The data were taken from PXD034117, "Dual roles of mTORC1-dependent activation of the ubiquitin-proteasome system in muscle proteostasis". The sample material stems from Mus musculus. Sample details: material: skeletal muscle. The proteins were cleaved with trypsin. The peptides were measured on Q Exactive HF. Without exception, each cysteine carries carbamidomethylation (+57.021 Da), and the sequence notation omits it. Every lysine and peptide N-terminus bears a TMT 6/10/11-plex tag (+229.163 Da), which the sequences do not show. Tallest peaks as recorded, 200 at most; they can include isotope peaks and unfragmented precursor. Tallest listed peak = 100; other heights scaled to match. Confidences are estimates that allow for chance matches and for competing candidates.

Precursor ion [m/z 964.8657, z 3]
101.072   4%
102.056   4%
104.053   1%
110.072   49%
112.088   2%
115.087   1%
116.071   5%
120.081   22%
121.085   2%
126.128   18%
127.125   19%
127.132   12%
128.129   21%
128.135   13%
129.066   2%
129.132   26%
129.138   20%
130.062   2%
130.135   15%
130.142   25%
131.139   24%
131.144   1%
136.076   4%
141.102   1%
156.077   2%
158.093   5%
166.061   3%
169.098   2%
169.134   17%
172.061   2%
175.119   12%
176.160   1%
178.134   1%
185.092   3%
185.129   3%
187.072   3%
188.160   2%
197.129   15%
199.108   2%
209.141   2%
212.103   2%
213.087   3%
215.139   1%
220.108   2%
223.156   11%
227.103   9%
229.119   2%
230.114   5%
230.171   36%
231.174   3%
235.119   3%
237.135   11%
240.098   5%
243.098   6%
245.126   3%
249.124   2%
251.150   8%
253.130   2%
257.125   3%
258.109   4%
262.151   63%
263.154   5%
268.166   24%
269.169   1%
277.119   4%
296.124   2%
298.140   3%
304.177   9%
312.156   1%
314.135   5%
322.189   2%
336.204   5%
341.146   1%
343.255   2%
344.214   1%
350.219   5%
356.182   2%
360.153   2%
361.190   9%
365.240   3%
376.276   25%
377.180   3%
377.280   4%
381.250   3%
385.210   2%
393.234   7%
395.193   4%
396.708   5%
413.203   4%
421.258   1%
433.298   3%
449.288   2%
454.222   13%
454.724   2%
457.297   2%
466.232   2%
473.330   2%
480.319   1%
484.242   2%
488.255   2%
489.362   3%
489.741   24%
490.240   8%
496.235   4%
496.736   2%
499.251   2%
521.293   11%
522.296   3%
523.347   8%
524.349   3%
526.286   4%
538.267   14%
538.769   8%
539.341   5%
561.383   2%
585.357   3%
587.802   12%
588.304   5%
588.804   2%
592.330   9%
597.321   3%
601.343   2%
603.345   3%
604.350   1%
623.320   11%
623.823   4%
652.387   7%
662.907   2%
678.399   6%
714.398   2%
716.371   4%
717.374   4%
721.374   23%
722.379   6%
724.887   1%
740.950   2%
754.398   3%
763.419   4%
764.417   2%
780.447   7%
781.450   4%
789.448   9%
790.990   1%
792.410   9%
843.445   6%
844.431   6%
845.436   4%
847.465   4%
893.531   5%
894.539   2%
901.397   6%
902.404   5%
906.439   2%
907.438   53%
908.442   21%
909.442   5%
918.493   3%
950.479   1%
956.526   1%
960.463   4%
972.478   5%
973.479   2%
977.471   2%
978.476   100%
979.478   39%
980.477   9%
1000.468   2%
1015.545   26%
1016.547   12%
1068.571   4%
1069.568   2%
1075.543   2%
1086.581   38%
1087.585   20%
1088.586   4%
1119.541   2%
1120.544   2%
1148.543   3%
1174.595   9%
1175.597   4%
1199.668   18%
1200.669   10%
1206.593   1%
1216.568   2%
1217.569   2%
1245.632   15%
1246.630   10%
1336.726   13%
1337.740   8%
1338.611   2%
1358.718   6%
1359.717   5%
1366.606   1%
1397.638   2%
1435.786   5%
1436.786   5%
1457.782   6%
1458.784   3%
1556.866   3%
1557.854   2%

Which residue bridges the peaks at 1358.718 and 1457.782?
The interval measures 99.064 and matches valine (V), residue mass 99.068.

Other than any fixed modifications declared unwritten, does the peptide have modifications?
No, nothing to report.

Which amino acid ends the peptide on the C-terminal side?
That is arginine (R).

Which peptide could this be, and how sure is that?
YQAEADAPVALVVHIAPESVLIDSR [high, 99%]

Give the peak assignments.
  978.48 b7
  262.15 y2
  907.44 b6
  110.07 immonium H
  979.48 b7 13C
  1086.58 y10
  230.17 tag ion
  1015.55 y9
  129.13 reporter
  130.14 reporter
  131.14 reporter
  268.17 int. APV
  721.37 b4
  128.13 reporter
  908.44 b6 13C
  129.14 reporter
  1087.59 y10 13C
  127.13 reporter
  1199.67 y11
  126.13 reporter
  169.13 int. PV-CO
  130.14 reporter
  197.13 int. PV
  1245.63 b10
  1336.73 y12
  128.14 reporter
  1016.55 y9 13C
  175.12 y1
  127.13 reporter
  521.29 b2
  223.16 int. HI-CO
  237.14 int. VH
  1200.67 y11 13C
  1246.63 b10 13C
  792.41 b5
  1174.60 b9
  789.45 y7
  592.33 b3
  227.10 int. PE
  980.48 b7 13C2
  1337.74 y12 13C
  251.15 int. HI
  393.23 b1
  722.38 b4 13C
  1358.72 b11
  1457.78 b12
  336.20 int. VVH
  158.09 y1-NH3
  1436.79 y13 13C
  350.22 int. VHI
  1359.72 b11 13C
  263.15 y2 13C
  909.44 b6 13C2
  1435.79 y13
  314.14 int. PES
  258.11 int. ADA
  526.29 int. PESVL
  960.46 b7-H2O
  413.20 int. PESV
  102.06 immonium E
  136.08 immonium Y
  847.47 b14^2
  1175.60 b9 13C
  101.07 immonium Q
  1068.57 y10-H2O
  1088.59 y10 13C2
  918.49 y8
  381.25 int. PVAL
  231.17 tag ion 13C
  187.07 int. AD
  245.13 y2-NH3
  522.30 b2 13C
  365.24 a1
  298.14 int. APE
  377.18 y3
  185.13 int. AL
  1458.78 b12 13C
  603.35 y5
  1556.87 b13
  199.11 int. PE-CO
  296.12 int. PES-H2O
  169.10 int. AP
  322.19 int. HIA
  229.12 int. ID
  764.42 a5
  209.14 int. VH-CO
  360.15 y3-NH3
  112.09 immonium R-NH3
  449.29 int. LVVH
  1069.57 y10-H2O 13C
  269.17 int. APV 13C
  141.10 int. AP-CO
  480.32 int. PVALV
  950.48 a7
  131.14 reporter
  421.26 int. VHIA
  604.35 y5 13C

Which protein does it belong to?
Zinc phosphodiesterase ELAC protein 2 (Elac2, Q80Y81), residues 325 to 349.

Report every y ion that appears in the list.
y1, y2, y3, y5, y7, y8, y9, y10, y11, y12 and y13.